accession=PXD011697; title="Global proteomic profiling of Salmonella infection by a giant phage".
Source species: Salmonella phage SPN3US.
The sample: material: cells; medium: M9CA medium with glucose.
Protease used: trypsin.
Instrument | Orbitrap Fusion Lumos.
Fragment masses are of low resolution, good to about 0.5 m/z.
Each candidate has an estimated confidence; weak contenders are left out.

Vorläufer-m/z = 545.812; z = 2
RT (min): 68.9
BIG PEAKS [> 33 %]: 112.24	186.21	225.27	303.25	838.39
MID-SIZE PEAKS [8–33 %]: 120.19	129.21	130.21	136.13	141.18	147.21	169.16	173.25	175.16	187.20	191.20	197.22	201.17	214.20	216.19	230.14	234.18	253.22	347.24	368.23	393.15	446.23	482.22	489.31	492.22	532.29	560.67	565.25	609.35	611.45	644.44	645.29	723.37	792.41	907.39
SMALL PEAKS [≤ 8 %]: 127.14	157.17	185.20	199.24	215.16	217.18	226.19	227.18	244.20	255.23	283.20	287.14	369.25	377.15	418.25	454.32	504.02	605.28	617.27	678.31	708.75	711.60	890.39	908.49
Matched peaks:
- 147.21: y1 +K
- 234.18: y2 +S
- 347.24: y3 +L
- 446.23: y4 +V
- 609.35: y5 +Y
- 723.37: y6 +N
- 838.39: y7 +D
- 253.22: b2 +(+26.02)-LL
- 368.23: b3 +D
- 482.22: b4 +N
- 645.29: b5 +Y
- 129.21: y1-H2O
- 216.19: y2-H2O
- 112.24: a1
- 225.27: a2
- 454.32: a4
- 617.27: a5
- 136.13: Y immonium
Peptide call: (+26.02)-LLDNYVLSK, probable
Modifications: an acetaldehyde adduct on the N-terminus
Calculated mass: 1089.6070 Da
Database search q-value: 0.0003
Protein: Uncharacterized protein (SPN3US_0031, G5DEC4)
Position in protein: 168-176
Taxon: Salmonella phage